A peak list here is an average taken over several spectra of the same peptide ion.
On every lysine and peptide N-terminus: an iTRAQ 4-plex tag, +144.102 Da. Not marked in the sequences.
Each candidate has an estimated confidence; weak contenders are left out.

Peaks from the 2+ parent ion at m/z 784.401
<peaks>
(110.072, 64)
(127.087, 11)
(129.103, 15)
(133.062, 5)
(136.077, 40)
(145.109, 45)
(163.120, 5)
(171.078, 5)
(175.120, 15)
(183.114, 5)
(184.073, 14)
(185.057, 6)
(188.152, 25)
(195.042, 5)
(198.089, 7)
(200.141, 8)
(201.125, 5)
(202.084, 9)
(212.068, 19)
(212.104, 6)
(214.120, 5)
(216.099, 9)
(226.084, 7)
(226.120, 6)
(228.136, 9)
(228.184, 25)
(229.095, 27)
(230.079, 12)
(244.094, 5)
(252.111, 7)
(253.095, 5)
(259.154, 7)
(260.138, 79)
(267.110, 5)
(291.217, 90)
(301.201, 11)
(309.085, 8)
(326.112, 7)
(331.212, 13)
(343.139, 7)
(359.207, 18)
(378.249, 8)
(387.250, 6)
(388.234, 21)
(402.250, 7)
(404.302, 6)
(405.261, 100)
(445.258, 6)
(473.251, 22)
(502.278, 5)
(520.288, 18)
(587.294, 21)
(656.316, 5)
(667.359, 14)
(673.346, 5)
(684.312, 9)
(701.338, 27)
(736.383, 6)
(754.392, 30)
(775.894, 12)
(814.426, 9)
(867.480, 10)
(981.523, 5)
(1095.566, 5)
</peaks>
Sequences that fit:
* DVNNNLSFDNK [0.99]
PTMs: only the fixed ones | Chemical formula: C61[13C]6H106N18[15N]2O23 | Explained intensity: 64% | Backbone bonds with an ion: 10 of 10
Labelled peaks:
145.109,tag ion
183.114,int. LS-H2O
200.141,int. NL-CO
201.125,int. LS
202.084,int. DN-CO
214.120,int. VN
228.136,int. NL
229.095,int. NN
230.079,int. DN
260.138,b1+
291.217,y1+
331.212,a2+
343.139,int. NNN
359.207,b2+
387.250,y2-H2O+
388.234,y2-NH3+
405.261,y2+
445.258,a3+
473.251,b3+
502.278,y3-H2O+
520.288,y3+
587.294,b4+
667.359,y4+
673.346,a5+
684.312,b5-NH3+
701.338,b5+
736.383,y5-H2O+
754.392,y5+
775.894,precursor-NH3++
814.426,b6+
867.480,y6+
981.523,y7+
1095.566,y8+

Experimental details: Sample from Plasmodium falciparum. The spectra were recorded with HCD fragmentation.